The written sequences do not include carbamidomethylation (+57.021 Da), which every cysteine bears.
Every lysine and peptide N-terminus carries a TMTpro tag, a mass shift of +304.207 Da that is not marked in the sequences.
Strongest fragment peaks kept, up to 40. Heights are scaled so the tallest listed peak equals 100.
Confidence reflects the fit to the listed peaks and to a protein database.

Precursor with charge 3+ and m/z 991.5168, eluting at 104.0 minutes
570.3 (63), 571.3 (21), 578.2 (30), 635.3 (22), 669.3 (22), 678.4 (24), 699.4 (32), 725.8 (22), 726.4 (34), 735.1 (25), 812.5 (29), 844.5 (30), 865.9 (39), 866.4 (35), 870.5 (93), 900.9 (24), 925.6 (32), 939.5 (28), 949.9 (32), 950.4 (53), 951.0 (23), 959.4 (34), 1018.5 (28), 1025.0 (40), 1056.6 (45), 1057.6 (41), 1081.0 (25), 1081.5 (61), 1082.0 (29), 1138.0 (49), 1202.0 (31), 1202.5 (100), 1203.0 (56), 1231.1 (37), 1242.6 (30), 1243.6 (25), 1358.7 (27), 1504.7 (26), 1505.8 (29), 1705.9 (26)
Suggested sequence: EGPDTVDHLSLFDSVMLLEGPAGLR
Certainty: 99%
Lower-ranked matches: none
Mods: only the fixed ones
Formula: C125[13C]7H211N31[15N]2O42S
Theoretical neutral mass: 2971.5286 Da
Mass error: +0.0 ppm
Explained intensity: 62%
Backbone bonds with an ion: 11 of 24
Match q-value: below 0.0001
Organism: Streptomyces formicae
Measured neutral mass: 2971.529 Da
What each peak is: y(6) (570.3); y(7) +E (699.4); y(8) +L (812.5); y(9) +L (925.6); y(10) +M (1056.6); y(12) +SV (1242.6); y(14) +FD (1504.7); b(7) (1018.5); b(9)^2+ +HL (635.3); b(10)^2+ +S (678.4); b(11)^2+ +L (735.1); b(13)^2+ +FD (865.9); b(15)^2+ +SV (959.4); b(16)^2+ +M (1025.0); b(17)^2+ +L (1081.5); b(18)^2+ +L (1138.0); b(19)^2+ +E (1202.5); b(20)^2+ +G (1231.1); b(10)-H2O^2+ (669.3); b(11)-H2O^2+ (725.8); b(15)-H2O^2+ (949.9); b(8)^2+ or y(11)^2+ (578.2); y(6) isotope (571.3); y(12) isotope (1243.6); y(14) isotope (1505.8)

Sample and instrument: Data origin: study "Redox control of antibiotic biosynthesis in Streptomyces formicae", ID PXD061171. Sampled organism(s): Streptomyces formicae. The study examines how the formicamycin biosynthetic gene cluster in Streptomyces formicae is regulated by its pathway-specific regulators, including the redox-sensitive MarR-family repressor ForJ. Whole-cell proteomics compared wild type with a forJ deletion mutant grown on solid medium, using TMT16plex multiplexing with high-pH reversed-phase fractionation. Experimental condition: material: whole-cell biomass; medium: SFM agar; time: 5 days growth. Cleavage enzyme: trypsin. The spectra come from Orbitrap Eclipse, and fragmentation was by CID. Fragment masses are of low resolution, good to about 0.5 m/z.